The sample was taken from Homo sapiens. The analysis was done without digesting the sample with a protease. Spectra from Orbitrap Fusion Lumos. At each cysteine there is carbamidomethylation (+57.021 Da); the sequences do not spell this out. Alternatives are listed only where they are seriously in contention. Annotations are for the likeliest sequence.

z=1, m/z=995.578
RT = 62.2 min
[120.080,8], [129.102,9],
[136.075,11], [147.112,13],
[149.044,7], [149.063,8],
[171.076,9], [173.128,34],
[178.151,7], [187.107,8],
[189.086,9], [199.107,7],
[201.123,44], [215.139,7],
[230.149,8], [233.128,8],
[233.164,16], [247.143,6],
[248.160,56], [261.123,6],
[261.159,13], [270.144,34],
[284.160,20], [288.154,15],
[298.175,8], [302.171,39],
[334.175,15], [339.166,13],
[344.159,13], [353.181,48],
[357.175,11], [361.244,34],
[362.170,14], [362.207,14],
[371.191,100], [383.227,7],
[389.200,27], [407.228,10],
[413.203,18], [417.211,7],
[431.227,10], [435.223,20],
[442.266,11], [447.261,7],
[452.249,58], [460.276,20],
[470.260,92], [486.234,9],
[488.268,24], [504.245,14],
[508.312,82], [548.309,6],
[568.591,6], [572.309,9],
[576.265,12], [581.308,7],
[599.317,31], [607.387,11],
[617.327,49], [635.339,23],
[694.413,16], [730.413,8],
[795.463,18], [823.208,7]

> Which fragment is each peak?
  147.112 y1
  248.160 y2
  361.244 y3
  508.312 y4
  694.413 y6
  795.463 y7
  201.123 b2
  302.171 b3
  389.200 b4
  488.268 b5
  635.339 b6
  129.102 y1-H2O
  230.149 y2-H2O
  371.191 b4-H2O
  470.260 b5-H2O
  617.327 b6-H2O
  730.413 b7-H2O
  173.128 a2
  460.276 a5
  171.076 internal-TS-H2O
  187.107 internal-SV
  189.086 internal-TS
  215.139 internal-IT
  233.164 internal-FI-CO
  247.143 internal-VF
  261.159 internal-FI
  270.144 internal-TSV-H2O
  288.154 internal-TSV
  334.175 internal-SVF
  362.207 internal-FIT
  435.223 internal-TSVF
  447.261 internal-SVFI
  120.080 imm. F

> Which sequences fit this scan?
SITSVFITK [0.99]